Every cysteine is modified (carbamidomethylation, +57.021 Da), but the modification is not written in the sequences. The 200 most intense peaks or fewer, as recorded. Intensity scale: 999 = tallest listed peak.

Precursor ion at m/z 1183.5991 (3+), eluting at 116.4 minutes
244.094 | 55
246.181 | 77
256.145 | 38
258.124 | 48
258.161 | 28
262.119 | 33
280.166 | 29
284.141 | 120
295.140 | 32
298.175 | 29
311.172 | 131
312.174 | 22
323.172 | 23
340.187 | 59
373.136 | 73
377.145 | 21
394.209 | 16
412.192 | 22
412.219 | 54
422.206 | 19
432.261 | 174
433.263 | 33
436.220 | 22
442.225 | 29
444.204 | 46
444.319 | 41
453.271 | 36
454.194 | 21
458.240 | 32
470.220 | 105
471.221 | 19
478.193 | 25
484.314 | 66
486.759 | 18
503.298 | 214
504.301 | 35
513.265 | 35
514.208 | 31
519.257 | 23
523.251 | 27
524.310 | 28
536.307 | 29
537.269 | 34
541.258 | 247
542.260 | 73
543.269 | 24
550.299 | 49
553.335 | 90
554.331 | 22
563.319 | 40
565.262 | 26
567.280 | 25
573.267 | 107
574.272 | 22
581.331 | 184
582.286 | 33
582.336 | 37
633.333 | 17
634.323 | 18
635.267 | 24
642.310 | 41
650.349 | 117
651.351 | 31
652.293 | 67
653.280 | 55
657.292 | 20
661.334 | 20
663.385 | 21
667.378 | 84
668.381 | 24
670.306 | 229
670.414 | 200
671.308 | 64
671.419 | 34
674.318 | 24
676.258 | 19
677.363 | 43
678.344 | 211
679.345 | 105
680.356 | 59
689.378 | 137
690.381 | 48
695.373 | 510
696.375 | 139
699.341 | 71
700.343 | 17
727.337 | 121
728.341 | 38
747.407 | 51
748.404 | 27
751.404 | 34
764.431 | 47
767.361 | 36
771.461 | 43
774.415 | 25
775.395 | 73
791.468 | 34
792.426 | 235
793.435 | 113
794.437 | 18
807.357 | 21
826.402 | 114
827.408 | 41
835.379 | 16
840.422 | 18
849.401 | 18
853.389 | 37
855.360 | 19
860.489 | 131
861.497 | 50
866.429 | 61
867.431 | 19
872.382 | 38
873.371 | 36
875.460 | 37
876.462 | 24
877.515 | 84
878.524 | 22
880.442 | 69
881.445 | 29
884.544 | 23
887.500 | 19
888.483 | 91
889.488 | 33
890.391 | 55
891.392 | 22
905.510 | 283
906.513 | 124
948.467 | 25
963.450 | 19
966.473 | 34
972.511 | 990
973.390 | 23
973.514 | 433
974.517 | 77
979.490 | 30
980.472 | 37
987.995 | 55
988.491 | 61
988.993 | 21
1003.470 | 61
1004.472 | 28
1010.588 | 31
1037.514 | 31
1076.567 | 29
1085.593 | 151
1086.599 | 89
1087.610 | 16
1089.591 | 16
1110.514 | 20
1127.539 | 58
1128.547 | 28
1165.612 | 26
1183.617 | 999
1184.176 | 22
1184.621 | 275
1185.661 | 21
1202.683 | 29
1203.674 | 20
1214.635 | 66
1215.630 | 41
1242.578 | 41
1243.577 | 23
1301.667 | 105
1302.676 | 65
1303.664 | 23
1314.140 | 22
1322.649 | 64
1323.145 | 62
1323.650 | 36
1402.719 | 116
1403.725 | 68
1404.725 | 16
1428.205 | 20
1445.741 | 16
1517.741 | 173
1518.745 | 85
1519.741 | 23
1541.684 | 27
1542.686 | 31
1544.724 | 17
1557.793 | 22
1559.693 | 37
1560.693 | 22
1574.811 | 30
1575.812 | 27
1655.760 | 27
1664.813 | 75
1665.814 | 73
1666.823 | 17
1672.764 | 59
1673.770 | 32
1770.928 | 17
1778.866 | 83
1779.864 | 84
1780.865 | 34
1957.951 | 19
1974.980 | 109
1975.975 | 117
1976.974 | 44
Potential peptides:
* KLLED[-18.0106]NPIPSINEEPVNFDTSEIPWWAWVK	0.80
* KLLE[-18.0106]DNPIPSINEEPVNFDTSEIPWWAWVK	0.05
The fragments leave the site open.
Matched peaks, assuming the first:
244.094,int NE
246.181,y2
256.145,int PW-CO
258.124,int WA
262.119,int NF
280.166,int IPS-H2O
284.141,int PW
298.175,int IPS
311.172,int PVN
312.174,int PVN isotope
340.187,int EIP
373.136,int NEE
377.145,int NFD
412.219,int PSIN
422.206,int D[-18.0106]NPI
432.261,y3
433.263,y3 isotope
444.204,int WWA
454.194,int LED[-18.0106]N
458.240,int PVNF
470.220,int PWW
471.221,int PWW isotope
478.193,int NFDT
484.314,b4
486.759,y7 2+
503.298,y4
504.301,y4 isotope
541.258,int PWWA
542.260,int PWWA isotope
543.269,int WAWV
553.335,a5
563.319,b5-H2O
573.267,int PVNFD
574.272,int PVNFD isotope
581.331,b5
582.336,b5 isotope
650.349,b12-NH3 2+
667.378,a6
668.381,a6 isotope
670.306,int PSINEE
671.308,int PSINEE isotope
674.318,int PVNFDT
677.363,b6-H2O
678.344,b6-NH3
679.345,b6-NH3 isotope
689.378,y5
690.381,y5 isotope
695.373,b6
696.375,b6 isotope
727.337,int PWWAW
728.341,int PWWAW isotope
764.431,a7
774.415,b7-H2O
775.395,b7-NH3
792.426,b7
793.435,b7 isotope
794.437,b7 2nd isotope
826.402,int PWWAWV
827.408,int PWWAWV isotope
875.460,y6
876.462,y6 isotope
877.515,a8
878.524,a8 isotope
887.500,b8-H2O
888.483,b8-NH3
889.488,b8-NH3 isotope
905.510,b8
906.513,b8 isotope
972.511,y7
973.514,y7 isotope
974.517,y7 2nd isotope
987.995,y16 2+
988.491,y16 2+ isotope
988.993,y16 2+ 2nd isotope
1085.593,y8
1086.599,y8 isotope
1087.610,y8 2nd isotope
1089.591,b10
1185.661,b11-NH3
1202.683,b11
1214.635,y9
1215.630,y9 isotope
1301.667,y10
1302.676,y10 isotope
1314.140,y22-NH3 2+
1322.649,y22 2+
1323.145,y22 2+ isotope
1323.650,y22 2+ 2nd isotope
1402.719,y11
1403.725,y11 isotope
1404.725,y11 2nd isotope
1517.741,y12
1518.745,y12 isotope
1519.741,y12 2nd isotope
1557.793,b14-NH3
1574.811,b14
1575.812,b14 isotope
1664.813,y13
1665.814,y13 isotope
1666.823,y13 2nd isotope
1770.928,b16
1778.866,y14
1779.864,y14 isotope
1780.865,y14 2nd isotope
1957.951,y16-NH3
1974.980,y16
1975.975,y16 isotope
1976.974,y16 2nd isotope

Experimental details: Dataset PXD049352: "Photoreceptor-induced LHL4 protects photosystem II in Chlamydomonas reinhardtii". The origin of the sample is Chlamydomonas reinhardtii. The peptides result from digestion with trypsin. The instrument was Orbitrap Exploris 480.